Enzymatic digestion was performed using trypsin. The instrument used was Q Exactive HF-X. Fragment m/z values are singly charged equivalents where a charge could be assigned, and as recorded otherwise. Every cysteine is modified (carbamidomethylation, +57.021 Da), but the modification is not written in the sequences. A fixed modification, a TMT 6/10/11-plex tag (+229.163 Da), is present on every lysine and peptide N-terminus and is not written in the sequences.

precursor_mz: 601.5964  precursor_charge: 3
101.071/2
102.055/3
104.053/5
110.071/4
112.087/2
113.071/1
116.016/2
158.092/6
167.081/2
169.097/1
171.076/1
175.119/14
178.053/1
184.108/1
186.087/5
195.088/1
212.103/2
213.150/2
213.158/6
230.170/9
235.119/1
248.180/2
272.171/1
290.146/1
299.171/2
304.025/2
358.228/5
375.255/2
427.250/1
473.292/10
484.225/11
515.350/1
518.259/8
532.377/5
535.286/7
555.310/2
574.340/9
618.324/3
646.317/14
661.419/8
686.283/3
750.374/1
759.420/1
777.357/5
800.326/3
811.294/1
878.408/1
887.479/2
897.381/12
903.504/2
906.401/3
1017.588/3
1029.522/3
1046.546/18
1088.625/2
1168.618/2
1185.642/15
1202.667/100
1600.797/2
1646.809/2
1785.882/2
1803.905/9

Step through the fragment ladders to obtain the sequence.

Precursor m/z 601.5964, charge 3+, neutral mass 1801.767 Da.

Take water plus a proton (19.018) as the start and read the y series from the C-terminus:
y1 175.119: +156.101 = R
y2 290.146: +115.027 = D
y4 484.225: +194.079 = a gap, perhaps G + H
y6 686.283: +202.058 = a gap, perhaps A + M, or D + S
y7 800.326: +114.043 = N
y8 897.381: +97.055 = P
Beyond the last y ion, up to the whole peptide (MH+): 905.39 = an unread stretch

b ladder as read from the N-terminus, with a proton (1.007) as the base:
b1 358.228: +357.221 = Q with the terminal +229.16
b2 518.259: +160.031 = C(+57.02)
b3 646.317: +128.058 = Q
b4 777.357: +131.040 = M
b5 906.401: +129.044 = E

From these steps alone: QCQMEPN<gap 202.058><gap 194.079>DR.

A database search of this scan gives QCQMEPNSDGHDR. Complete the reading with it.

202.058 = SD (calculated 202.059)
194.079 = GH (calculated 194.080)
The whole peptide comes to 1801.767 Da, against 1801.767 measured.

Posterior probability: 99%
Fragment assignments:
y_1 175.119
b_3 646.317
y_8 897.381
y_4 484.225
intact tag 230.170
b_2 518.259
y_1-NH3 158.092
immonium M 104.053
b_4 777.357
b_1 358.228
immonium H 110.071
y_7 800.326
y_6 686.283
immonium E 102.055
b_5 906.401
a_3 618.324
immonium Q 101.071
immonium R-NH3 112.087
a_5 878.408
y_2 290.146